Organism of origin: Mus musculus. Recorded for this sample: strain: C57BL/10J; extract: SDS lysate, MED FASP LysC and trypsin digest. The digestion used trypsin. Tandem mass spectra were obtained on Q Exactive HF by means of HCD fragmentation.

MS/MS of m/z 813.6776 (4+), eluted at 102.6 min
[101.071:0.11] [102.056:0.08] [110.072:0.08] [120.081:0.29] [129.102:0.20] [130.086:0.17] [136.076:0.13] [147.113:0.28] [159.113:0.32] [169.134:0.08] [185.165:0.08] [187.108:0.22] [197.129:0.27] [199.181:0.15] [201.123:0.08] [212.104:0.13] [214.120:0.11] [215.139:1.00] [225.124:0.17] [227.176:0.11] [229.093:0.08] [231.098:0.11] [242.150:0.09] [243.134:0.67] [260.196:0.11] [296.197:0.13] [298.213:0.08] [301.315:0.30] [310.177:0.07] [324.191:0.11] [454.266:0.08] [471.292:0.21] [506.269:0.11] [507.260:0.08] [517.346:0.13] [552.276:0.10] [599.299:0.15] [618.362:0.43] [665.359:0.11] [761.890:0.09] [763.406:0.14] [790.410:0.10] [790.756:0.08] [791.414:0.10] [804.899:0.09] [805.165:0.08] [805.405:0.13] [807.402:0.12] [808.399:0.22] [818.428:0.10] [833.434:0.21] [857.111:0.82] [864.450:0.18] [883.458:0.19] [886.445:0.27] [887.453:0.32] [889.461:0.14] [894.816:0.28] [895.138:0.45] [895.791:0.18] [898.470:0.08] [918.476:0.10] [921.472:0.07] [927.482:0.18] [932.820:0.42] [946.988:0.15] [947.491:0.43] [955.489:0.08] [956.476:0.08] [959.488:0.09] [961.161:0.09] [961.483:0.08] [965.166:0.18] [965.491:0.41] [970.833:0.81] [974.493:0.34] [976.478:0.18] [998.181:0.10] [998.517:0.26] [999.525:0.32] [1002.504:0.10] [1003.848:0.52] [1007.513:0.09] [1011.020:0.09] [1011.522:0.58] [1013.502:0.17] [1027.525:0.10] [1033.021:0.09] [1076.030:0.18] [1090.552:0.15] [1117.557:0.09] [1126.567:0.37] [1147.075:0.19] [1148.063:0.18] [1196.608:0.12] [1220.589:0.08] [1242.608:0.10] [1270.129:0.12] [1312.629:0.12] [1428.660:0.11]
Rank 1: ELVNNLAEIYGRIEREHQISPGDFPNLK (0.99)
Modified residues: none | Formula: C144H227N41O45 | Mass error: +2.4 ppm | Share of listed intensity explained: 48% | Bond coverage: 14 of 27 | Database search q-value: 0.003 | Protein match: EH domain-containing protein 3 (Ehd3, Q9QXY6) | Residues: 330-357 | Organism: Mus musculus
Peak identities: y(1) at 147.11 | y(2) at 260.20 | y(4) at 471.29 | y(5) at 618.36 | y(7) at 790.41 | y(8) at 887.45 | y(9) at 974.49 | y(21)^3+ at 833.43 | y(22)^3+ at 857.11 | y(23)^3+ at 894.82 | y(24)^3+ at 932.82 | y(25)^3+ at 970.83 | y(26)^3+ at 1003.85 | b(2) at 243.13 | b(8) at 883.46 | b(26)^3+ at 998.18 | y(1)-H2O at 129.10 | y(1)-NH3 at 130.09 | y(4)-NH3 at 454.27 | y(9)-H2O at 956.48 | b(2)-H2O at 225.12 | b(3)-H2O at 324.19 | b(5)-H2O at 552.28 | b(6)-H2O at 665.36 | a(1) at 102.06 | a(2) at 215.14 | internal IS at 201.12 | internal PN at 212.10 | internal VN at 214.12 | internal NN at 229.09 | internal QI at 242.15 | Q immonium at 101.07 | H immonium at 110.07 | F immonium at 120.08 | Y immonium at 136.08 | y(7) isotope at 791.41 | b(26)^3+ isotope at 998.52